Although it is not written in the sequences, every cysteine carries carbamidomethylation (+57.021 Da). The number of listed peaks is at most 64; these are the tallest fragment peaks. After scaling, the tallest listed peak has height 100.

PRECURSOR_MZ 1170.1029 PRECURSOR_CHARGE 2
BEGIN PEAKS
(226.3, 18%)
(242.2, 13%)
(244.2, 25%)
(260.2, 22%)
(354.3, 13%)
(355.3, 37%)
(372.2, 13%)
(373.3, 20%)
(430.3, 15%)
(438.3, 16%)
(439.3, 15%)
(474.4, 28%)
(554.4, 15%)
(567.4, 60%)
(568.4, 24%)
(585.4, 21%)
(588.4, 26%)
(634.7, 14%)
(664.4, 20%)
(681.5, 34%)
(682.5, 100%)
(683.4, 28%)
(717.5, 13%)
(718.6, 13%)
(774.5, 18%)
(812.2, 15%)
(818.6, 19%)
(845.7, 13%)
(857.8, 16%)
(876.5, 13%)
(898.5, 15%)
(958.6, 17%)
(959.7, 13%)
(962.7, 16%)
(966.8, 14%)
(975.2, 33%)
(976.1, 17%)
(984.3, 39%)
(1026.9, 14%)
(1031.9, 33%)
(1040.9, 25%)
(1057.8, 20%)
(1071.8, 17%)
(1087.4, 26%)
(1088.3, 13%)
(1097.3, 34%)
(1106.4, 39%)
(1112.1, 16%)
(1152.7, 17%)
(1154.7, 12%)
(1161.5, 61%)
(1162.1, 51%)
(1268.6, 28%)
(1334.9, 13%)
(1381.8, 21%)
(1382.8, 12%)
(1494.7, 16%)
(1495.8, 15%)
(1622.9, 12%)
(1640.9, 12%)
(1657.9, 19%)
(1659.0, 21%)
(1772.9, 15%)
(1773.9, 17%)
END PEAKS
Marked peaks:
ion	m/z
y2 +LK	260.2
y4 +TI	474.4
y5 +N	588.4
y6 +E	717.5
y8 +LQ	958.6
y9 +I	1071.8
y14	1657.9
y15 +N[+0.9840]	1772.9
y18++ +FGH	1057.8
y19++ +P	1106.4
b2 +KP	226.3
b4 +FG	430.3
b5 +H	567.4
b6 +N[+0.9840]	682.5
b11	1268.6
b12 +I	1381.8
b13 +L	1494.7
b14 +Q	1622.9
b15++ +E	876.5
y2-H2O	242.2
y14-NH3	1640.9
b6-H2O	664.4
b3-H2O or y3-H2O	355.3
b3 or y3	373.3
y17-H2O++ or b17-H2O++	975.2
y17++ or b17++	984.3
b19++ or y19-H2O++	1097.3
precursor-H2O++	1161.5
b5 M+1	568.4
b6 M+1	683.4
b12 M+1	1382.8
b13 M+1	1495.8
y14 M+1	1659.0
y15 M+1	1773.9
Top hit: KPFGHN[+0.9840]QSQQDILQENTILK (more likely than not); KPFGHNQSQ[+0.9840]QDILQENTILK (less likely); KPFGHNQSQQ[+0.9840]DILQENTILK (less likely); KPFGHNQ[+0.9840]SQQDILQENTILK (less likely)
Observed mass: 2338.191 Da

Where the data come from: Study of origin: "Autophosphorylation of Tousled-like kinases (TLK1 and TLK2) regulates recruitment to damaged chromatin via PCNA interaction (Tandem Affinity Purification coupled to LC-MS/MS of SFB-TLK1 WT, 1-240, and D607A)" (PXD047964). The sample material stems from Homo sapiens. Conditions of this sample: strain: HEK293T; material: cells; treatment: tandem affinity purification with SFB-TLK1 bait; extract: streptavidin and S-protein affinity purified complexes. The protease here was trypsin. What were the spectra measured on? Orbitrap Fusion Lumos. Fragment masses are of low resolution, good to about 0.5 m/z.